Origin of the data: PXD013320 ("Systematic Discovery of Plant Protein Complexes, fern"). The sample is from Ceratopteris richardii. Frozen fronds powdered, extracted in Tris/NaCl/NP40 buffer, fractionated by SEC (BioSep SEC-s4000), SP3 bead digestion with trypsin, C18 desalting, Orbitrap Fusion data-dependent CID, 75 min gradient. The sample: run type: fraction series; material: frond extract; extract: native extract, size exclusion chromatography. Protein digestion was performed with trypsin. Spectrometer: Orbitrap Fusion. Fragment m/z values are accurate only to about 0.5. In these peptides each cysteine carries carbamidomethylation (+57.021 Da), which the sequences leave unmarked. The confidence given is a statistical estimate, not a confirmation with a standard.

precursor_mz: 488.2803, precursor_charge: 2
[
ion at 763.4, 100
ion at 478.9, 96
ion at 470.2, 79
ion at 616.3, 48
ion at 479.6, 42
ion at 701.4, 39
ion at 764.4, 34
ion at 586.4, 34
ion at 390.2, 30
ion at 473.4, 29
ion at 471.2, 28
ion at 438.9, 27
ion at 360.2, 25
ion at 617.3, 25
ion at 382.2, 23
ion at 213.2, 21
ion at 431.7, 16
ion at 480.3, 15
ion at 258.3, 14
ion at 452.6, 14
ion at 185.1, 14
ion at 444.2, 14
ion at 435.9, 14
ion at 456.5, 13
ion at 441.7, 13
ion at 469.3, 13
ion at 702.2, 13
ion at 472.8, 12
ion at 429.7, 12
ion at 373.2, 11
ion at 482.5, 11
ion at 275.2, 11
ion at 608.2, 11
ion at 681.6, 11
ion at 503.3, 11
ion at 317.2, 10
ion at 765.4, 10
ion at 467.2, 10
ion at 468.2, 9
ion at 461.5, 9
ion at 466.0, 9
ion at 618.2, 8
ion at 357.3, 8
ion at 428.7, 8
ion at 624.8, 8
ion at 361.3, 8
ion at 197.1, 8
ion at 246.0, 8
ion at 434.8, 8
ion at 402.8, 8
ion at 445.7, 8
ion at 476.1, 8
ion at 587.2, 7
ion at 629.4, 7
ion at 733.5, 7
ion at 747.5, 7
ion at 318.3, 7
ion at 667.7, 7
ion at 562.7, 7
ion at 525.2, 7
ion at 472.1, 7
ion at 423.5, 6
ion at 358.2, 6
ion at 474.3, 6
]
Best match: VIM[+15.9949]LLDQK
Probability: 99%
Monoisotopic mass: 974.5471 Da
Mass error: -1.0 ppm
Intensity explained: 49%
Cleavages seen: 6 of 7
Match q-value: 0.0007
Protein match: Uncharacterized protein (KP509_21G072300, A0A8T2SBT5)
Position in protein: 134-141
Measured neutral mass: 974.546 Da
Residues the ladder does not order: Q7-K8
Peak labels:
213.2,b2
275.2,y2
360.2,b3
361.3,b3+i
373.2,y3-NH3 or y6-H2O²⁺
382.2,y6²⁺
390.2,y3
438.9,y7²⁺
478.9,precursor-H2O²⁺
503.3,y4
586.4,b5
587.2,b5+i
616.3,y5
617.3,y5+i
701.4,b6
702.2,b6+i
763.4,y6
764.4,y6+i